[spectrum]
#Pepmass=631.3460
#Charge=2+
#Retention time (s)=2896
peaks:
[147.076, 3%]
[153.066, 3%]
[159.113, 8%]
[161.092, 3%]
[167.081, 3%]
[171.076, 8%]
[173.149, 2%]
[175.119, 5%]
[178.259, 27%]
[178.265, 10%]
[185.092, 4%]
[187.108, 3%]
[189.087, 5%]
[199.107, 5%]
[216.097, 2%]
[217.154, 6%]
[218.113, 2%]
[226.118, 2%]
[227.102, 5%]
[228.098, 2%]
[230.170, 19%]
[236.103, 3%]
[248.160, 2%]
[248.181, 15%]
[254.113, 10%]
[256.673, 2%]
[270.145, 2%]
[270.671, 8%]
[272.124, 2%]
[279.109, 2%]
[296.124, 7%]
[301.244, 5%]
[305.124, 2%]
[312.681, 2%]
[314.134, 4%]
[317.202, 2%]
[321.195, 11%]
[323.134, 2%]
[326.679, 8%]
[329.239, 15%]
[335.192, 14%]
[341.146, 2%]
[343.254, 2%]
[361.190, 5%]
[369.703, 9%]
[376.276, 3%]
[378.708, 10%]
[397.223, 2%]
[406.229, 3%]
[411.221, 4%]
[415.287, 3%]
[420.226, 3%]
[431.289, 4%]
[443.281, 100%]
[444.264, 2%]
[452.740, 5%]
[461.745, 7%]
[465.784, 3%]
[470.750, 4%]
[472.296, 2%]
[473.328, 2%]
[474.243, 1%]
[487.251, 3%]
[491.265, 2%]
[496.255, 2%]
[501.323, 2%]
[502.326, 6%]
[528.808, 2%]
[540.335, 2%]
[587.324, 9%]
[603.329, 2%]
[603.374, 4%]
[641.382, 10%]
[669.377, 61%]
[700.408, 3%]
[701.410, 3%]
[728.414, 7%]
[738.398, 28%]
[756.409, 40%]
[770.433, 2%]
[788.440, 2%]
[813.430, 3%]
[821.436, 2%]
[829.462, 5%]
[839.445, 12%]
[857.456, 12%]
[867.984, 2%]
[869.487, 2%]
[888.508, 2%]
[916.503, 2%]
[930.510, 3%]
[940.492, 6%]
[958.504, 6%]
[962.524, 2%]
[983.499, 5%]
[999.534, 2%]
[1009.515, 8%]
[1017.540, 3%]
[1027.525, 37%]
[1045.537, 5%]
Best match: [TMT6plex]-VNPESTTSVV (prob. 99%)
Modified residues: a TMT 6/10/11-plex tag on the N-terminus | Calculated mass: 1260.6764 Da | Precursor mass error: +0.8 ppm | Share of listed intensity explained: 60% | Cleavages seen: 8 of 9 | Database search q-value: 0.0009 | Precursor neutral mass: 1260.677 Da
Peaks accounted for: [(159.113, "internal SV-CO"), (161.092, "internal ST-CO"), (171.076, "internal ST-H2O"), (187.108, "internal SV"), (189.087, "internal ST"), (199.107, "internal PE-CO"), (217.154, "y2"), (227.102, "internal PE"), (230.170, "whole tag"), (296.124, "internal PES-H2O"), (301.244, "a1"), (314.134, "internal PES"), (323.134, "internal NPE-H2O"), (329.239, "b1"), (341.146, "internal NPE"), (415.287, "a2"), (443.281, "b2"), (540.335, "b3"), (641.382, "a4"), (669.377, "b4"), (728.414, "a5"), (738.398, "b5-H2O"), (756.409, "b5"), (829.462, "a6"), (839.445, "b6-H2O"), (857.456, "b6"), (930.510, "a7"), (940.492, "b7-H2O"), (958.504, "b7"), (1017.540, "a8"), (1027.525, "b8-H2O"), (1045.537, "b8")]

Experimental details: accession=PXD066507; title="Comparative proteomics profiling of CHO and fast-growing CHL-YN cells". Sample species: Cricetulus griseus. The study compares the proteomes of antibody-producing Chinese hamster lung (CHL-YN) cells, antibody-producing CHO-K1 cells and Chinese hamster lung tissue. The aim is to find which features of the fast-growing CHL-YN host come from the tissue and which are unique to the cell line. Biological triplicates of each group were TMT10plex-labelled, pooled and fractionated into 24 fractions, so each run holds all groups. Conditions of this sample: tmt channels: CHO-K1-IgG cells, CHL-YN-IgG cells, lung tissue (triplicates); fraction: 23. Digest: trypsin. MS/MS on Orbitrap Fusion Lumos, fragmentation by HCD.